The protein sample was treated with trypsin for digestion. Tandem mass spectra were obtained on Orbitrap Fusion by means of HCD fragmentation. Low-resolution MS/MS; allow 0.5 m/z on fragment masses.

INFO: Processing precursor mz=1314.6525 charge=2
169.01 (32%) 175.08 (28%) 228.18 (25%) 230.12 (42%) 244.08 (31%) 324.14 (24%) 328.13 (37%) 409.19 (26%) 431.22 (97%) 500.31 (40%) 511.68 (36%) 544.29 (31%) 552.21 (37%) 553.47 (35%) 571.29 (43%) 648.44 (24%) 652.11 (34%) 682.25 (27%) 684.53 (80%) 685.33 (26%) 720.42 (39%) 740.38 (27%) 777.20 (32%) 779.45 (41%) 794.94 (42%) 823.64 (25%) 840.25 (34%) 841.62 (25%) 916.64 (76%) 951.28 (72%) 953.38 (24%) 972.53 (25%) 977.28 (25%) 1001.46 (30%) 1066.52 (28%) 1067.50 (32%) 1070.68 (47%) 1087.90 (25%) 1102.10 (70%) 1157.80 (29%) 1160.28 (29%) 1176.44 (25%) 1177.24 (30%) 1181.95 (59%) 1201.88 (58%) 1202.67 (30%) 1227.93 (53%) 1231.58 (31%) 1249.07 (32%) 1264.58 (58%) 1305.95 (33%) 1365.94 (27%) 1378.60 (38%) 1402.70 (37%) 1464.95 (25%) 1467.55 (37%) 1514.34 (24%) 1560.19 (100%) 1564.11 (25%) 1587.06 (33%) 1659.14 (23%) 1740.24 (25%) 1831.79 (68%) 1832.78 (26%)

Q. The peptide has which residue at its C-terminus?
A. R = arginine.

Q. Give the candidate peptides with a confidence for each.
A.
* LLTVQELPFDAHVVDFEEDQQR | secure, 99%

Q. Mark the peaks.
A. 175.08 [y1] | 431.22 [y3] | 951.28 [y7] | 1066.52 [y8] | 1264.58 [y10] | 1831.79 [y15] | 916.64 [y15++] | 1201.88 [y20++] | 328.13 [b3] | 684.53 [b6] | 409.19 [b4-H2O] | 779.45 [b7-H2O] | 1305.95 [precursor-H2O++] | 685.33 [b6 13C] | 1832.78 [y15 13C]

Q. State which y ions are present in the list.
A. y1, y3, y7, y8, y10, y15 and y20.